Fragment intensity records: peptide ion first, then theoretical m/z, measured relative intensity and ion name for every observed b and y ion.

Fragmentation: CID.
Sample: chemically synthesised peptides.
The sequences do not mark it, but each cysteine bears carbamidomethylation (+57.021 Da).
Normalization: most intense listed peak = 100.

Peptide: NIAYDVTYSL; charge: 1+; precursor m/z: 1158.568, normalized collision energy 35
382.197 1 y3
462.235 1 b4
483.245 1 y4
577.262 6 b5
582.313 3 y5
676.330 37 b6
697.340 3 y6
777.378 39 b7
860.404 12 y7
931.441 10 y8
940.441 100 b8
1027.473 87 b9

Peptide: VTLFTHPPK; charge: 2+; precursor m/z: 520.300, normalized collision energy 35
201.123 9 b2
244.166 9 y2
314.207 2 b3
341.218 100 y3
420.242 57 y7++
461.276 7 b4
470.766 47 y8++
478.277 11 y4
562.324 2 b5
579.325 19 y5
699.382 60 b6
726.393 38 y6
796.435 4 b7
839.477 52 y7
893.488 1 b8
940.525 6 y8

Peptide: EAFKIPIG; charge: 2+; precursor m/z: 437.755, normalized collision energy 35
189.123 8 y2
201.087 6 b2
286.176 92 y3
337.715 21 y6++
343.697 4 b6++
348.155 2 b3
373.234 4 y7++
399.260 100 y4
400.239 29 b7++
527.355 35 y5
589.334 4 b5
674.424 19 y6

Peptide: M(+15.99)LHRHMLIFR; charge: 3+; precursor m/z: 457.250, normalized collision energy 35
175.119 8 y1
218.139 16 y3++
277.647 4 b4++
322.187 8 y2
340.202 44 y5++
346.176 32 b5++
398.186 12 b3
408.731 16 y6++
411.697 40 b6++
435.271 48 y3
468.239 12 b7++
486.782 32 y7++
524.781 12 b8++
548.355 56 y4
554.287 12 b4
555.311 100 y8++
598.315 8 b9++
611.853 16 y9++
679.396 64 y5
691.346 12 b5
816.455 4 y6

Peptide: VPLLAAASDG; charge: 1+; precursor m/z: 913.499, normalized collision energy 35
310.213 1 b3
423.297 6 b4
491.210 4 y6
494.334 19 b5
565.371 38 b6
604.294 6 y7
636.408 59 b7
717.378 2 y8
723.440 14 b8
814.430 4 y9
838.467 100 b9

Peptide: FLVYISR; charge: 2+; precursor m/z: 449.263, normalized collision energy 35
261.160 45 b2
262.151 9 y2
319.187 3 y5++
360.228 17 b3
375.235 10 y3
523.292 4 b4
538.298 45 y4
636.376 3 b5
637.367 100 y5
750.451 2 y6

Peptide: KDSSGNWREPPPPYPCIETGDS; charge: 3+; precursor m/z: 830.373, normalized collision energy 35
379.146 3 y4
466.223 3 b8++
508.189 3 y5
530.744 7 b9++
579.270 5 b10++
589.258 1 b6
621.273 2 y6
627.797 15 b11++
676.323 7 b12++
724.849 4 b13++
775.337 3 b7
781.303 4 y7
806.381 100 b14++
854.908 3 b15++
857.891 1 y15++
878.356 30 y8
934.923 10 b16++
950.930 1 y16++
991.465 32 b17++
1036.463 1 y18++
1041.419 1 y9
1055.986 40 b18++
1060.481 3 b9
1106.510 20 b19++
1123.495 2 y20++
1135.021 13 b20++
1138.472 4 y10
1181.008 1 y21++
1192.534 2 b21++
1235.525 3 y11
1332.578 2 y12
1429.630 2 y13

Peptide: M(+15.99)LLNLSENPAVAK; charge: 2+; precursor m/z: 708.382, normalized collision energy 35
218.150 9 y2
261.127 21 b2
317.218 5 y3
374.211 32 b3
485.308 23 y5
488.254 15 b4
578.322 5 y11++
599.351 23 y6
601.338 50 b5
634.864 2 y12++
688.370 9 b6
728.394 26 y7
815.426 100 y8
817.412 7 b7
928.510 37 y9
931.455 10 b8
1042.553 81 y10
1099.545 4 b10
1155.637 33 y11
1198.614 25 b11
1268.721 2 y12
1269.651 6 b12

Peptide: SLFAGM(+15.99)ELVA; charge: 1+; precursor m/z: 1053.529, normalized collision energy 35
623.286 3 b6
635.307 2 y6
706.344 3 y7
752.328 9 b7
853.412 6 y8
865.412 37 b8
964.481 100 b9

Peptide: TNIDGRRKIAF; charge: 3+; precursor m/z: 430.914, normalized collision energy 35
166.086 11 y1
216.098 10 b2
237.123 2 y2
317.705 1 y5++
329.182 2 b3
395.756 54 y6++
407.220 1 b7++
424.267 24 y7++
444.209 4 b4
471.267 1 b8++
481.780 30 y8++
501.230 1 b5
527.809 2 b9++
538.322 100 y9++
563.328 35 b10++
595.344 13 y10++
634.404 2 y5
790.505 1 y6

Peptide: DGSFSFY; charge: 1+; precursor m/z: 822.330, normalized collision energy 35
260.088 2 b3
329.150 6 y2
407.156 5 b4
416.182 9 y3
494.188 24 b5
563.250 10 y4
641.257 100 b6
650.282 3 y5
707.304 5 y6